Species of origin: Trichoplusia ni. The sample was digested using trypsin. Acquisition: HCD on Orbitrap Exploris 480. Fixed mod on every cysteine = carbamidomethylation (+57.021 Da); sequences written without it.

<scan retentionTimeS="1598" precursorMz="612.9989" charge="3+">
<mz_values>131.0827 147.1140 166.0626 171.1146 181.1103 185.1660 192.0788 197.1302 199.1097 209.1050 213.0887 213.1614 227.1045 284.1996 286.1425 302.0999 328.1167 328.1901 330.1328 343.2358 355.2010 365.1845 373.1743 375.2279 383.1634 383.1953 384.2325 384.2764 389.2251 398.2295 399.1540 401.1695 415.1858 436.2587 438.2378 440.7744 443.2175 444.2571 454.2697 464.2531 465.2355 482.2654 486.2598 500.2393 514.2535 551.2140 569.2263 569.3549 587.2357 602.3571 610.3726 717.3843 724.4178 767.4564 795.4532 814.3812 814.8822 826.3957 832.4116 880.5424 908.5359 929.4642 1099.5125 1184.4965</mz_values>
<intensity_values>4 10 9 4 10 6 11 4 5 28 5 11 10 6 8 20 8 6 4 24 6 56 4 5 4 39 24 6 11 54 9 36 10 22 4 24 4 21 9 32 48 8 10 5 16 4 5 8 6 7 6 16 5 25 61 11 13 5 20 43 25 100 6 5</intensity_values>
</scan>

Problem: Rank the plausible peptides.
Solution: RKVPEGGAIPDDASTPVK
Reliability: secure

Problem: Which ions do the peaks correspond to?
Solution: 147.11 is y1, 286.14 is int. STP, 302.10 is int. DDA, 328.12 is int. PDD, 343.24 is y3, 383.20 is int. VPEG, 384.28 is b3, 389.23 is b8-H2O++, 398.23 is b8++, 399.15 is int. PDDA, 454.27 is int. KVPE, 465.24 is y9++, 587.24 is int. PDDAST, 602.36 is y6, 610.37 is b5, 717.38 is y7, 724.42 is b7, 767.46 is a8, 795.45 is b8, 832.41 is y8, 880.54 is a9, 908.54 is b9, 929.46 is y9